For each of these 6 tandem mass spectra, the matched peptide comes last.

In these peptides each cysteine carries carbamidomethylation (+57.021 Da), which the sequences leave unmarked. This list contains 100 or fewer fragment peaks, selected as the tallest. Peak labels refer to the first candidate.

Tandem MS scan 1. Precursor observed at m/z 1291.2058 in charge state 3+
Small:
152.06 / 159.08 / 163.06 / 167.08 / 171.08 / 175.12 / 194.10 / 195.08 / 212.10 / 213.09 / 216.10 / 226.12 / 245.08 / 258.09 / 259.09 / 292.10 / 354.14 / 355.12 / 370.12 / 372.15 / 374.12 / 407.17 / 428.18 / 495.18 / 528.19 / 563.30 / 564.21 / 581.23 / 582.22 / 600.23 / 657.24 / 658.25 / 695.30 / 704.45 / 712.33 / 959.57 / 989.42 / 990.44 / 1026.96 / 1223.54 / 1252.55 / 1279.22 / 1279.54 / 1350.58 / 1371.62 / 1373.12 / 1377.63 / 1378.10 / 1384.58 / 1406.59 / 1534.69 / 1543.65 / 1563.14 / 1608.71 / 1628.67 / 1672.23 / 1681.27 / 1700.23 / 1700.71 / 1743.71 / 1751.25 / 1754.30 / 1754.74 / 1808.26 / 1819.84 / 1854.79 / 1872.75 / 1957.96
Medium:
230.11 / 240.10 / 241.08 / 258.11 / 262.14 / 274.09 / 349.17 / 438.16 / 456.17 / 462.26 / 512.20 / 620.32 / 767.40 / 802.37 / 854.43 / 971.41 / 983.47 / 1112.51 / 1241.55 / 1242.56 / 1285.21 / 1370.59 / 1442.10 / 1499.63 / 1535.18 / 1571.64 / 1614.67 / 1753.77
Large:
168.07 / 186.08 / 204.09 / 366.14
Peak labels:
y2 +DK	262.14
y3 +S	349.17
y4 +L	462.26
y5 +T	563.30
y6 +G	620.32
y7 +F	767.40
y8 +S	854.43
y9 +E	983.47
y10 +E	1112.51
y11 +E	1241.55
y12 +E	1370.59
y13 +E	1499.63
y14 +D	1614.67
y15 +E	1743.71
y16 +E	1872.75
y26 2+	1442.10
y29 2+ +GSD	1571.64
b2 +QE	258.11
b3 +N	372.15
b10	989.42
y11-H2O	1223.54
y29-NH3 2+	1563.14
b2-H2O	240.10
b2-NH3	241.08
b3-H2O	354.14
b3-NH3	355.12
b4-NH3	456.17
b6-NH3	600.23
b7-H2O	712.33
b10-H2O	971.41
a2	230.11
p-H2O 3+	1285.21
internal EED	374.12
y11 M+1	1242.56
Best candidate: QENTGSLGSDPSHSNSTATQEEDEEEEESFGTLSDK [99%]
Molecular formula: C154H235N43O74
Neutral mass: 3870.596 Da
Residues the ladder does not order: Q1-E2, T4-L7, G8-D10, P11-Q20, D35-K36

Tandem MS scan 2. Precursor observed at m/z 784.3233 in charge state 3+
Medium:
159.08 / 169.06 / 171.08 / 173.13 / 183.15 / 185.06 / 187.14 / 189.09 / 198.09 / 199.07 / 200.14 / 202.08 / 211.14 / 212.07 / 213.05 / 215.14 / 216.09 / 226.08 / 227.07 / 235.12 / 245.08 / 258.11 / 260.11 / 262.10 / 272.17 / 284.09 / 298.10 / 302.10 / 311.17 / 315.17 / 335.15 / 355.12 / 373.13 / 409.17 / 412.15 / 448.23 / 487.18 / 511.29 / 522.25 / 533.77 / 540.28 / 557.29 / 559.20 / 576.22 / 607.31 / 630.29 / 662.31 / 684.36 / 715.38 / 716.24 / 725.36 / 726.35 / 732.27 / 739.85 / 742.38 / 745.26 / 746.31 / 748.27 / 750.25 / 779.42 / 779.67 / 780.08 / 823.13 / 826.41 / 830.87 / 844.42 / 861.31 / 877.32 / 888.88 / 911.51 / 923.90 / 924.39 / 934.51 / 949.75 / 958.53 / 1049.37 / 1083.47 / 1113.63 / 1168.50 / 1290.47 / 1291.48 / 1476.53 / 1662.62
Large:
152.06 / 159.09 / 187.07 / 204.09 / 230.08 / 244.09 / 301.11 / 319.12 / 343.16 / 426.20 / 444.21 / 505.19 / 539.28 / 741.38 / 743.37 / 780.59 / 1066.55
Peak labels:
y2 +EN	262.10
y3 +G	319.12
y5 +GE	505.19
y6 +A	576.22
y8 +GD	748.27
y9 +E	877.32
y11 +GD	1049.37
b2 +DN	230.08
b3 +L	343.16
b4 +T	444.21
b5 +L	557.29
b6 +W	743.37
b7 +T	844.42
y2-H2O	244.09
y2-NH3	245.08
y3-H2O	301.11
y3-NH3	302.10
y5-H2O	487.18
y6-NH3	559.20
b2-H2O	212.07
b2-NH3	213.05
b4-H2O	426.20
b5-H2O	539.28
b6-H2O	725.36
b6-NH3	726.35
b7-H2O	826.41
a2	202.08
a3	315.17
a6	715.38
internal EG-CO	159.08
internal EG-H2O	169.06
internal TS-H2O	171.08
internal EG	187.07
internal LT-CO	187.14
internal TS	189.09
internal LT	215.14
internal AGE	258.11
internal EGDA	373.13
imm W	159.09
Best candidate: DNLTLWTSENQGDEGDAGEGEN [99%]
Molecular formula: C94H139N27O44
Neutral mass: 2349.948 Da
Residues the ladder does not order: D1-N2, S8-Q11, G12-D13, G15-D16, G18-E19, E21-N22
Likely interfering peptide: CEDCGKPLSIEADDNGCFPLDGHVLCR (4+), giving y2 335.15, y3 448.23, y5 684.36, y6 741.38, b6 750.25, y9 1066.55

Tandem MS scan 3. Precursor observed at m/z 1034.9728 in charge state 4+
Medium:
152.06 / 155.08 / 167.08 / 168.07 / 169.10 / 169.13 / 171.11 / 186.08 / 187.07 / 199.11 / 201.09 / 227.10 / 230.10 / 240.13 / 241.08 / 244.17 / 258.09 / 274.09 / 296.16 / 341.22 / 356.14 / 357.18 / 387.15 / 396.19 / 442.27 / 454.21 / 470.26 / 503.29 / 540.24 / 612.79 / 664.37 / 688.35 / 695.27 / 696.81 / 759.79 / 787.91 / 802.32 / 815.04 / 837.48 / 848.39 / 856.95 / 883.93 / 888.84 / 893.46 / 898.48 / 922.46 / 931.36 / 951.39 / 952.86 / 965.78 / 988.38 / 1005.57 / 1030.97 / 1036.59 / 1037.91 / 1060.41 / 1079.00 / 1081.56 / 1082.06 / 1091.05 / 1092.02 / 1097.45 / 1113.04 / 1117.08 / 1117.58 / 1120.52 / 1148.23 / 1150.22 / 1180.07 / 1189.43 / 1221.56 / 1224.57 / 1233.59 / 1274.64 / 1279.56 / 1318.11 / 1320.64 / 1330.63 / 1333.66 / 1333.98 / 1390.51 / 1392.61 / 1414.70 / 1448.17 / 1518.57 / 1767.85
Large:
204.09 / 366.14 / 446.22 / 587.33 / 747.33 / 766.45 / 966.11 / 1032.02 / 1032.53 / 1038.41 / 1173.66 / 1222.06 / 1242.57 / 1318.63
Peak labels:
y6	664.37
y8 +PH	898.48
y19 2+	1032.02
y19 3+	688.35
y20 2+ +V	1081.56
y21 2+ +A	1117.08
y24 2+ +GEE	1274.64
b6	802.32
b7 +E	931.36
b8 +E	1060.41
b11 2+ +EEA	695.27
b12 +E	1518.57
b12 2+	759.79
b16 2+	952.86
b17 2+ +A	988.38
b18 2+ +V	1037.91
y19 2+ M+1	1032.53
b18 2+ M+1	1038.41
y20 2+ M+1	1082.06
y21 2+ M+1	1117.58
Best candidate: REEEEEEEEEAEAGEEAVPEEEGPTVVLNPHPSLGYK [90%]
Molecular formula: C175H266N44O72
Neutral mass: 4135.862 Da
Residues the ladder does not order: R1-E6, E9-A11, G14-E16, P19-N29, P30-H31, P32-K37

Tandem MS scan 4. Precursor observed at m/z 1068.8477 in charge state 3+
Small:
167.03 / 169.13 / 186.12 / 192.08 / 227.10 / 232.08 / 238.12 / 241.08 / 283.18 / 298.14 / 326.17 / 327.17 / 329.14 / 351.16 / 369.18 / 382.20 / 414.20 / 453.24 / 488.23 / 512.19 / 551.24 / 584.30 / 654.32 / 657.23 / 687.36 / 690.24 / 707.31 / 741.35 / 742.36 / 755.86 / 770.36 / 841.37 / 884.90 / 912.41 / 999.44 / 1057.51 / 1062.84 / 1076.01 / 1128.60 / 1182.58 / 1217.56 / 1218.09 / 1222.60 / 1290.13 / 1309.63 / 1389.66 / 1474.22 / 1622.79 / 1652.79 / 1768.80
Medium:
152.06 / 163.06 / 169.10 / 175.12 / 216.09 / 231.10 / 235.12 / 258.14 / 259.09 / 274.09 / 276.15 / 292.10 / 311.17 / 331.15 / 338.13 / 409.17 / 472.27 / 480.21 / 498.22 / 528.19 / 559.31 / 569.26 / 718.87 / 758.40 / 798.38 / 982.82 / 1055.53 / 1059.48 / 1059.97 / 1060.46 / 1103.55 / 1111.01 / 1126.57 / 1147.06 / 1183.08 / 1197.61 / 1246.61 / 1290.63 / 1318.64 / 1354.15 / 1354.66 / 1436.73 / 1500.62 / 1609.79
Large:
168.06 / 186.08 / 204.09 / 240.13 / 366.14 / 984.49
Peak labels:
y2 +EK	276.15
y4 +PV	472.27
y5 +S	559.31
y7 +GA	687.36
y8 +A	758.40
y10 +PE	984.49
y11 +A	1055.53
y12 +A	1126.57
y13 +A	1197.61
y16 +PAA	1436.73
y16 2+	718.87
y18 +GE	1622.79
y24 2+	1103.55
y25 2+ +S	1147.06
y26 2+ +A	1182.58
y27 2+ +A	1218.09
y28 2+ +G	1246.61
y29 2+ +S	1290.13
y30 2+ +G	1318.64
y31 2+ +A	1354.15
y32 2+ +A	1389.66
y34 3+ +PA	982.82
b2 +EE	259.09
b5 +PAA	498.22
b6 +A	569.26
b10	841.37
b11 +A	912.41
b12 +S	999.44
b20	1768.80
b20 2+	884.90
b26 2+	1111.01
y2-H2O	258.14
y30-H2O 2+	1309.63
b2-H2O	241.08
b3-H2O	338.13
b4-H2O	409.17
b5-H2O	480.21
b6-H2O	551.24
a2	231.10
p-H2O 3+	1062.84
internal PAA	240.13
internal EPA	298.14
internal PAAA	311.17
internal PVE	326.17
internal AASP	327.17
internal EAGA	329.14
internal EPAA	369.18
internal PAAAA	382.20
internal PAAAAA	453.24
internal PSAAEK	584.30
y26 2+ M+1	1183.08
y29 2+ M+1	1290.63
y31 2+ M+1	1354.66
Best candidate: EEPAAAGSGAASPSAAEKGEPAAAAAPEAGASPVEK [99%]
Molecular formula: C134H214N38O53
Neutral mass: 3203.521 Da
Residues the ladder does not order: P3-A4, P13-K18, G19-E20, P21-A23, P27-E28, G30-A31, P33-V34, E35-K36

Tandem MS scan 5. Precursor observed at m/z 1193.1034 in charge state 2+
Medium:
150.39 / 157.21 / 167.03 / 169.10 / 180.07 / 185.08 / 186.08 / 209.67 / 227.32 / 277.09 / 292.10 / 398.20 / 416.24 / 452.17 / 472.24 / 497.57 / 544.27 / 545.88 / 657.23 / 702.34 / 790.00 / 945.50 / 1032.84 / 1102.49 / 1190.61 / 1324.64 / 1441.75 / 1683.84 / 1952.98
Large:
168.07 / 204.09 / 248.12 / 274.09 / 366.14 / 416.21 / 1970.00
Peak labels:
y2 +TQ	248.12
y4 +PA	416.21
y5 +Q	544.27
y7 +GT	702.34
y11	1190.61
b5	472.24
b9	945.50
b13	1441.75
b15 +EL	1683.84
b18 +GTQ	1970.00
y4-H2O	398.20
b12-H2O	1324.64
b18-NH3	1952.98
internal PA	169.10
Best candidate: AGTELVNFLSYFVELGTQPATQ [90%]
Molecular formula: C109H165N25O35
Neutral mass: 2384.192 Da
Residues the ladder does not order: A1-L5, V6-L9, S10-Y11, F12-V13, E14-L15, G16-T17, P19-A20, T21-Q22

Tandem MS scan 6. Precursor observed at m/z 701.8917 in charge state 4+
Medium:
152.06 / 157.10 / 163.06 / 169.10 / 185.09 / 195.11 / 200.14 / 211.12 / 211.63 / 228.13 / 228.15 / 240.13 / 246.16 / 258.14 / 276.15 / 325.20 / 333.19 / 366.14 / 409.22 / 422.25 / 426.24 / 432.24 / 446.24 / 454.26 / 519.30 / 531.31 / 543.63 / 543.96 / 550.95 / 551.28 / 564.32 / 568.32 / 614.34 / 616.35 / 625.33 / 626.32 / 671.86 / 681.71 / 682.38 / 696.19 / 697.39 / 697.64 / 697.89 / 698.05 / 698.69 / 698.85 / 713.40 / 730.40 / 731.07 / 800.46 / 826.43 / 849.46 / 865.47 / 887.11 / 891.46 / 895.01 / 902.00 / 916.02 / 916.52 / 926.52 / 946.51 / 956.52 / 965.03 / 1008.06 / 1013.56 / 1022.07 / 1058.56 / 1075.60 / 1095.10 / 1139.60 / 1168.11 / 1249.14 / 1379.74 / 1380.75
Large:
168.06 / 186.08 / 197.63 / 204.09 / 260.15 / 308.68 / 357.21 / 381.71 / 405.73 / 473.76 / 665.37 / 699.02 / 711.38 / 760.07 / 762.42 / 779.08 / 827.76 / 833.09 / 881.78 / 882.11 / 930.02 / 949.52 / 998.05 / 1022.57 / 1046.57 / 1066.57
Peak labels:
y4	426.24
y6 +AA	568.32
y7 +P	665.37
y7 2+	333.19
y8 +P	762.42
y8 2+	381.71
y9 +S	849.46
y10 +P	946.51
y10 2+	473.76
y15	1379.74
y18 2+ +PPR	865.47
y20 2+ +PA	949.52
y21 2+ +P	998.05
y22 2+ +P	1046.57
y22 3+	698.05
y23 2+ +P	1095.10
y23 3+	730.40
b2 +AR	228.15
b3 +P	325.20
b4 +P	422.25
b4 2+	211.63
b5 +P	519.30
b5 2+	260.15
b6 +P	616.35
b6 2+	308.68
b7 +P	713.40
b7 2+	357.21
b8 2+ +P	405.73
b9 2+ +P	454.26
b11 +PA	1075.60
b19 2+	930.02
b21 2+ +PS	1022.07
b21 3+	681.71
y4-NH3	409.22
b2-NH3	211.12
b21-NH3 2+	1013.56
p-H2O 4+	697.39
p-NH3 4+	697.64
internal PS-CO	157.10
internal PA	169.10
internal PS	185.09
internal PP	195.11
internal PAA	240.13
p-NH3 4+ M+1	697.89
b21 2+ M+1	1022.57
y15 M+1	1380.75
Best candidate: ARPPPPPPPPAPPRPPPAAPSPPAAPGPR [99%]
Molecular formula: C131H202N38O31
Neutral mass: 2803.538 Da
Residues the ladder does not order: A1-R2, P10-A11, P12-R14, P15-A19, P26-R29

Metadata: The protease here was trypsin. Fragmented by HCD.